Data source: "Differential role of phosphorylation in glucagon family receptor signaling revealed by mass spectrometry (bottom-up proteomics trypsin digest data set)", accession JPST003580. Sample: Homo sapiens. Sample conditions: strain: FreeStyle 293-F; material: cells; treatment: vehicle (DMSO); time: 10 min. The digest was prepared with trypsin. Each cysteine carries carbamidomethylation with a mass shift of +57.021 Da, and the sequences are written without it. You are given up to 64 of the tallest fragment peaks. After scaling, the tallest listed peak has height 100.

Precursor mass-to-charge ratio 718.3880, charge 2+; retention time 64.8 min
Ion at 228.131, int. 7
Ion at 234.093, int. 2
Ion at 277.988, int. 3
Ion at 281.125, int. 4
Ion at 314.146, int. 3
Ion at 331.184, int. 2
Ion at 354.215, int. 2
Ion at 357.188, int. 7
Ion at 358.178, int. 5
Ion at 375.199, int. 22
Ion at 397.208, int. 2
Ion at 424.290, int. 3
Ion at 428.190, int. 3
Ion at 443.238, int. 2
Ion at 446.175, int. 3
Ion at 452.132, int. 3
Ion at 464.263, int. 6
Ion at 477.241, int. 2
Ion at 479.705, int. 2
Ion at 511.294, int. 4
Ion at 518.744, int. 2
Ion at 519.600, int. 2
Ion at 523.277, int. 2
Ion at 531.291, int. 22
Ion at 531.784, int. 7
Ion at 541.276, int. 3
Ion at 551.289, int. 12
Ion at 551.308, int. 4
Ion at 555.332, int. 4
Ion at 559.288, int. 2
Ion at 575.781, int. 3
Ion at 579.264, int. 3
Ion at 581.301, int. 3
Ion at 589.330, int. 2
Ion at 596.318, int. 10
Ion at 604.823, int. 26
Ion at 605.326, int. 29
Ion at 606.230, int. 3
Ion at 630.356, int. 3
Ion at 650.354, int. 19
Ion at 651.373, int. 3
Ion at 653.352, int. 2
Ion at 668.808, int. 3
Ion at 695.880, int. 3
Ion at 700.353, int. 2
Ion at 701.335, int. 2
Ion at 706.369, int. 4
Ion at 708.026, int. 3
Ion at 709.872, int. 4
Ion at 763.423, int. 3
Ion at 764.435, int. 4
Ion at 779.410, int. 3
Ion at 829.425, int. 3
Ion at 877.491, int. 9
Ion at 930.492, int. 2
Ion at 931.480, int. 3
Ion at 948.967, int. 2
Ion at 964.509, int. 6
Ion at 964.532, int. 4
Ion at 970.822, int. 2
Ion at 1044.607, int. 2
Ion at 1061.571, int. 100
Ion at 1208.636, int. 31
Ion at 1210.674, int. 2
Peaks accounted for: 228.131 -> b2+; 357.188 -> b3-H2O+; 358.178 -> b3-NH3+; 375.199 -> b3+; 464.263 -> y4+; 531.291 -> y10++; 541.276 -> b5-H2O+; 551.289 -> y5+; 559.288 -> b5+; 596.318 -> y11-NH3++; 604.823 -> y11++; 605.326 -> y11++ isotope; 650.354 -> y6+; 709.872 -> p-NH3++; 877.491 -> y8+; 964.532 -> y9+; 1061.571 -> y10+; 1208.636 -> y11+
Sequences that fit:
1. NIFPSNLVSAAFR	confident
Mods: none; Chemical formula: C66H102N18O18; Mass error: -0.3 ppm